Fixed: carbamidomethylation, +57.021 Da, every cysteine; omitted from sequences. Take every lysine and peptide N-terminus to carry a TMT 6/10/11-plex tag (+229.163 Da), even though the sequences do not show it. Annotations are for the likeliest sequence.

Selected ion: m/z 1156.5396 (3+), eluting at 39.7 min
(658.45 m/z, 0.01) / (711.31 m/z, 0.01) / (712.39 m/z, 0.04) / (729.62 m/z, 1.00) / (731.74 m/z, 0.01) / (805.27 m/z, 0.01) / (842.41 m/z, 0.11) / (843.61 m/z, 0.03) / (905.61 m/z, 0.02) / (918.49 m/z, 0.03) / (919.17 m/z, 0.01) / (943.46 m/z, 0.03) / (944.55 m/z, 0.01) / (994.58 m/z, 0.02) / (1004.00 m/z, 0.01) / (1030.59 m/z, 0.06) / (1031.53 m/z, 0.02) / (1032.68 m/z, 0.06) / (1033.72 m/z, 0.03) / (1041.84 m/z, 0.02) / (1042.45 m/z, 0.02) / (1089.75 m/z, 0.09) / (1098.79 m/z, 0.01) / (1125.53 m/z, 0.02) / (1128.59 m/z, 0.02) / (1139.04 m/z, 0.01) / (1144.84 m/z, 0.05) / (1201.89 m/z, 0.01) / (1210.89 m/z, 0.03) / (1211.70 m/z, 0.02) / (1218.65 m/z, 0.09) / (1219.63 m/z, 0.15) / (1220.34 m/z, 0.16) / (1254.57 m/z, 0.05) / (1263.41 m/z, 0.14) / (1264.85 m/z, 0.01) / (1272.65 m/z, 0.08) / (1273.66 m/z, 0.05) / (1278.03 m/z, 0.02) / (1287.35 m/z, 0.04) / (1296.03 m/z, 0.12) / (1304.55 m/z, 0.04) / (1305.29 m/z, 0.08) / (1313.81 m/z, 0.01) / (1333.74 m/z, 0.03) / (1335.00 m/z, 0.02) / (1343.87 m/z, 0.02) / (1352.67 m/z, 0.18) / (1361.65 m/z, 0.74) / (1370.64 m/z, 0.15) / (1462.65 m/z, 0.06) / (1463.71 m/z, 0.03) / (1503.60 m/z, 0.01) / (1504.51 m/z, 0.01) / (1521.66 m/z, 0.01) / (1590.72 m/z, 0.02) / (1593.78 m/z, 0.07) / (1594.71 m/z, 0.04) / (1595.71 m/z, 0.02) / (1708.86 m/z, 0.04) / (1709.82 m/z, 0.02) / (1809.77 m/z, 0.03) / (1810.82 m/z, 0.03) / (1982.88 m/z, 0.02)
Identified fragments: y6 (729.62), y7 (842.41), y8 (943.46), y9 (1030.59), y11 (1272.65), b6 (918.49), b7 (1032.68), b10 (1333.74), b11 (1462.65), b12 (1593.78), b13 (1708.86), b14 (1809.77), b14++ (905.61), b20++ (1219.63), b21++ (1263.41), y6-NH3 (712.39), b18-H2O++ (1089.75), b22-H2O++ (1304.55), b9 or y22++ (1218.65), y7 isotope (843.61), y8 isotope (944.55), y9 isotope (1031.53), b7 isotope (1033.72), y11 isotope (1273.66), b11 isotope (1463.71), b12 isotope (1594.71), b13 isotope (1709.82), b14 isotope (1810.82)
Best hit: TPDDFLNSVDEMDTGDTINQSTLPSQQNR
Confidence: almost certain, 99%
Error: -0.8 ppm
Intensity explained: 55%
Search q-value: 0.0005
Protein match: Transcriptional coactivator YAP1 (YAP1, P46937)
Precursor neutral mass: 3466.597 Da

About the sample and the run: Organism(s): Homo sapiens. The study evaluates how the choice of heating temperatures affects the sensitivity of the proteome integral solubility alteration (PISA) thermal shift assay. Human cell line lysate was treated with a ligand (here 10 mM NAD) or control, heated at selected temperatures (52 and 54 °C), and the soluble fractions were compared by TMT-based quantitative proteomics. Lysates reduced (TCEP), alkylated (iodoacetamide), SP3 on-bead Lys-C/trypsin digestion, TMT labelling, pooling, high-pH reversed-phase fractionation into 24 fractions; LC-MS/MS with FAIMS on Orbitrap Fusion. Recorded for this sample: material: cell line lysate. Cleaved with trypsin. Note that the data were acquired on Orbitrap Fusion with CID fragmentation. MS2 resolution: low (0.5 m/z tolerance).